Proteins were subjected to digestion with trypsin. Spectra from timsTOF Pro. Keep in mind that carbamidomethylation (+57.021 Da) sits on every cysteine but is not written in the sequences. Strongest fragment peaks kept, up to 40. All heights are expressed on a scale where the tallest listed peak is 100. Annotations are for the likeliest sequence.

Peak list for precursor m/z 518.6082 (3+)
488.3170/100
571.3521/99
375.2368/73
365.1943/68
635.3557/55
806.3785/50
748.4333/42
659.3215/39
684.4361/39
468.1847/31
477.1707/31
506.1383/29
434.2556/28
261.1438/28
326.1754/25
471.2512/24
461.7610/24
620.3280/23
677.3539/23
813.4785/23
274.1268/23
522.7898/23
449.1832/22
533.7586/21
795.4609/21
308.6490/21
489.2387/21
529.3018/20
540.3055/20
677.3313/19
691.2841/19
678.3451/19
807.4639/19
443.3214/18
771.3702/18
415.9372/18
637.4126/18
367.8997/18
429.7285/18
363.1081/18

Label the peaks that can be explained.
375.2368  y3 +SLR
488.3170  y4 +L
635.3557  y5 +M[+15.9949]
748.4333  y6 +L
365.1943  b3 +LNH
677.3313  b6 +PSQ
806.3785  b7 +E
533.7586  b9^2 +LM[+15.9949]
684.4361  y6-CH4SO
813.4785  y7-CH4SO
659.3215  b6-H2O

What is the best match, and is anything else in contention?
{"LNHPSQELM[+15.9949]LSLR": 0.99}